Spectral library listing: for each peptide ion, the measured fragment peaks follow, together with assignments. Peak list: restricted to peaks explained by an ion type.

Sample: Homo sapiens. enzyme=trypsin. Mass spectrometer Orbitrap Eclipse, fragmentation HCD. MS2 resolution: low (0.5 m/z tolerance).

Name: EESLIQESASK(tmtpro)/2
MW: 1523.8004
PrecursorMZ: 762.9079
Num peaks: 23
241.04 8 b2-H2O
242.18 17 b2-NH3
259.15 18 b2
328.13 49 b3-H2O
346.16 40 b3
413.27 22 y5(2+)
431.28 12 a4
441.22 54 b4-H2O
451.38 43 y1
459.22 35 b4
468.32 17 y6-H2O(2+)
538.44 79 y2
554.34 8 b5-H2O
572.40 6 b5
609.47 49 y3
678.58 8 y4-H2O
696.54 100 y4
753.92 9 precursor-H2O(2+)
825.60 85 y5
935.64 19 y6-H2O
953.66 94 y6
954.74 7 y6 13C
1066.81 31 y7
ID confidence: firm